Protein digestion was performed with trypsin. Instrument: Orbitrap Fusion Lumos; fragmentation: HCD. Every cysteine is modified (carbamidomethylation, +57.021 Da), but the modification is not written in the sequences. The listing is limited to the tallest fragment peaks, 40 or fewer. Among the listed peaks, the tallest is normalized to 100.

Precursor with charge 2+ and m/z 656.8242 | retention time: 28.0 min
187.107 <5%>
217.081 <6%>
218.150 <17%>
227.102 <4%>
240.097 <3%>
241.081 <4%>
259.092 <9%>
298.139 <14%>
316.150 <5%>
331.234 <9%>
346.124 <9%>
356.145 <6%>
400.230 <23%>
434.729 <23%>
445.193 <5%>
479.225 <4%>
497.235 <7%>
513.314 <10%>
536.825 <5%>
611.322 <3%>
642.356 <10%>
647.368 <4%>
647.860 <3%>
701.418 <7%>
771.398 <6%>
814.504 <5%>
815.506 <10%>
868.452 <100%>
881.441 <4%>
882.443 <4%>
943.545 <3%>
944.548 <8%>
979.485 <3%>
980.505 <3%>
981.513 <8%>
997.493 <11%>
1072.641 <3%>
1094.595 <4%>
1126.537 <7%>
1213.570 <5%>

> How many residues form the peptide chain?
Length: 12 residues.

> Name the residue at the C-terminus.
That is arginine (R).

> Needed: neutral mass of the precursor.
1311.634 Da, calculated as (m/z − 1.00728) × 2.

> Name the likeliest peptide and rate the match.
VSEEPEELPAGR
Chance of being right: 99%

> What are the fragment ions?
* 187.107 = b2
* 217.081 = internal SE
* 227.102 = internal EP
* 241.081 = internal EE-18
* 259.092 = internal EE
* 298.139 = b3-18
* 316.150 = b3
* 346.124 = internal SEE
* 356.145 = internal EEP
* 400.230 = y4
* 434.729 = y8^2
* 445.193 = b4
* 513.314 = y5
* 642.356 = y6
* 771.398 = y7
* 868.452 = y8
* 979.485 = y9-18
* 997.493 = y9
* 1126.537 = y10
* 1213.570 = y11

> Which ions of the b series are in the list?
b2, b3 and b4.